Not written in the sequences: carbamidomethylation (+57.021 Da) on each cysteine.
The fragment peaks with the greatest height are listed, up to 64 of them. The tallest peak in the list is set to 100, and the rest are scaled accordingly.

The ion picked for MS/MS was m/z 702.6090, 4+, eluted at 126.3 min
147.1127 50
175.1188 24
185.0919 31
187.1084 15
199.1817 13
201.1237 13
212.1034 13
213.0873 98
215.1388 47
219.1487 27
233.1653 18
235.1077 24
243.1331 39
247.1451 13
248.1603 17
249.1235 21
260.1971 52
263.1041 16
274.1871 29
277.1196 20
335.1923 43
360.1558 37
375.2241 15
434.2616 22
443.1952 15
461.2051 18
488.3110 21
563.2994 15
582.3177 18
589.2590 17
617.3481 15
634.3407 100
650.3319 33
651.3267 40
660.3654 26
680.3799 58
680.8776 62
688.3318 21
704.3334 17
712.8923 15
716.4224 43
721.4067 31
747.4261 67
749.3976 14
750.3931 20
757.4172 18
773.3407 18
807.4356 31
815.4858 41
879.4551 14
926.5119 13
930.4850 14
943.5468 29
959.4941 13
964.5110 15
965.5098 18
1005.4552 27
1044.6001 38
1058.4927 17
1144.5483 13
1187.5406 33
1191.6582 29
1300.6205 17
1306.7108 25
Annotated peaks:
147.1127: y1
215.1388: a2
243.1331: b2
248.1603: y2
335.1923: y3
434.2616: y4
563.2994: y5
634.3407: y6
704.3334: b6
712.8923: y13-NH3 2+
721.4067: y13 2+
747.4261: y7
773.3407: b7-H2O
959.4941: y17 2+
1005.4552: b9
Proposed sequence: IEFEGQSVDFVDPNKQNLIAEVSTK
P(correct): 0.99
PTMs: none
Monoisotopic mass: 2806.4025 Da
Error: +1.6 ppm
Share of listed intensity explained: 29%
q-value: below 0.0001
Source protein: Carbamoyl-phosphate synthase [ammonia], mitochondrial (Cps1, P07756)
Residues the ladder does not order: I1-E2, F3-Q6, S7-V8, F10-D12, P13-L18

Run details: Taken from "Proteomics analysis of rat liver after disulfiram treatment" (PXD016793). Taxon: Rattus norvegicus. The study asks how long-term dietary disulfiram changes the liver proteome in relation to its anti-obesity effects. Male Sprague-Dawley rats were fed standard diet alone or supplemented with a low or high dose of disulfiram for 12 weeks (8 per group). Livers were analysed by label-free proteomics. Conditions of this sample: strain: Sprague-Dawley; material: liver; treatment: disulfiram; dose: 100 mg/kg body weight; medium: standard diet; time: 12 weeks. Enzyme: trypsin. Precursors were fragmented using HCD; instrument: Q Exactive.